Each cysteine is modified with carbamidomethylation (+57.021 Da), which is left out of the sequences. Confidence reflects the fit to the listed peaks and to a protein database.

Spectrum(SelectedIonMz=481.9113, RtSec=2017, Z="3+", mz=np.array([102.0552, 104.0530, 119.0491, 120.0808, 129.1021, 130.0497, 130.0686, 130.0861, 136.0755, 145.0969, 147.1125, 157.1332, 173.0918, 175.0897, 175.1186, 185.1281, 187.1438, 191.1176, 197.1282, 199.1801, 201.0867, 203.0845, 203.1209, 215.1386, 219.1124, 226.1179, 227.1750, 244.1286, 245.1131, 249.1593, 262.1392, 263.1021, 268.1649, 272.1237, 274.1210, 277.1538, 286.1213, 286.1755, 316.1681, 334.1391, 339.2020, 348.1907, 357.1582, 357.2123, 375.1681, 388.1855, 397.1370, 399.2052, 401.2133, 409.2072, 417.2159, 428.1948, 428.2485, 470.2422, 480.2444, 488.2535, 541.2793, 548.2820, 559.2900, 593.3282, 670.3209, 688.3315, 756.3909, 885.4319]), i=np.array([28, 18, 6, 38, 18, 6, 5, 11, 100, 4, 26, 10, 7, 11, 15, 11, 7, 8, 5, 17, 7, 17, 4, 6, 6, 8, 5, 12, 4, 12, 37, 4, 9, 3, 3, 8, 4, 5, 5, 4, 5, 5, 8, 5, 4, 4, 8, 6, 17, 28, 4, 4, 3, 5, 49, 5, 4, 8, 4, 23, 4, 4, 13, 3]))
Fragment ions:
102.0552  imm(E)
104.0530  imm(M)
120.0808  imm(F)
129.1021  y1-H2O
130.0861  y1-NH3
136.0755  imm(Y)
145.0969  int TA-CO
147.1125  y1
157.1332  int AL-CO
173.0918  int TA
175.0897  a2
185.1281  int AL
187.1438  int LT-CO
191.1176  int AF-CO
197.1282  int LT-H2O
201.0867  int AE
203.0845  b2
215.1386  int LT
219.1124  int AF
244.1286  y2-H2O
245.1131  y2-NH3
249.1593  int YL-CO
262.1392  y2
263.1021  int FD
268.1649  int ALT-H2O
272.1237  int AAE
277.1538  int YL
286.1755  int ALT
316.1681  b3
334.1391  int AFD
348.1907  int YLA
357.2123  int ALTA
399.2052  b4-H2O
409.2072  y3
417.2159  b4
470.2422  b5-H2O
480.2444  y4
488.2535  b5
541.2793  b6-H2O
559.2900  b6
593.3282  y5
670.3209  b7-H2O
688.3315  b7
756.3909  y6
885.4319  y7
Peptide call: MALTAAEYLAFDK (99%)
Modified residues: none; Calculated monoisotopic mass: 1442.7116 Da; Mass error: +0.4 ppm; Share of listed intensity explained: 82%; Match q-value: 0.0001; Protein: V-type ATP synthase beta chain (atpB, A3DHP1); Organism: Acetivibrio thermocellus; Residues whose order the peaks leave open: M1-A2

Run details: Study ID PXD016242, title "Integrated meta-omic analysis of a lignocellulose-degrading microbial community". Sample details: organism: SEM1b microbial consortium (Ruminiclostridium thermocellum, Coprothermobacter proteolyticus, Methanothermobacter thermautotrophicus and others); material: cells from culture; medium: spruce cellulose medium; time: 18 h. The digesting enzyme was trypsin. Spectra were acquired by HCD fragmentation; the instrument was Q Exactive.